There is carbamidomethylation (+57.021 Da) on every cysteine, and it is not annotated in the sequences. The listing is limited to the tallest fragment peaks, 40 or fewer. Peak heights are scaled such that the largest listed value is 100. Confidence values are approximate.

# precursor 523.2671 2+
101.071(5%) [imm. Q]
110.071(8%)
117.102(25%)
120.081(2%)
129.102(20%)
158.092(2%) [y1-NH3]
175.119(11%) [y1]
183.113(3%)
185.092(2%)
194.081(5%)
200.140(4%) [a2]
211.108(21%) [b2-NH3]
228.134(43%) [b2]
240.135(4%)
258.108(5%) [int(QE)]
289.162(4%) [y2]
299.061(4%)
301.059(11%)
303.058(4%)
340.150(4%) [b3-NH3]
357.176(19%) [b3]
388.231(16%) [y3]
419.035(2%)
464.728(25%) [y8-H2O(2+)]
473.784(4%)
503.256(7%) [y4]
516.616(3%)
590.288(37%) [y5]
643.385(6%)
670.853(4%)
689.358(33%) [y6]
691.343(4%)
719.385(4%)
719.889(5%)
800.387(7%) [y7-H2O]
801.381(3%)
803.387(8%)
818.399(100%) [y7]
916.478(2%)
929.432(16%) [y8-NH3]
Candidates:
* VQEVSDVNR (prob. 0.99)
Mods: none
Error: -0.3 ppm
Matched intensity: 73%
From protein: RuvB-like helicase (BN1205_082720, B9PTV9)
Residues: 14-22
Neutral mass: 1044.520 Da
Residues whose order the peaks leave open: V1-Q2

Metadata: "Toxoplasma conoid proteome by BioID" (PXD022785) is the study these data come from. This sample is of Toxoplasma gondii RH origin. Sample details: strain: RH Δku80 TATi; material: tachyzoites; treatment: biotin; dose: 150 µM; time: 24 h; medium: ED1 medium in human foreskin fibroblasts; extract: streptavidin pulldown. The enzyme used for digestion was trypsin. The experiment used Q Exactive as its mass spectrometer.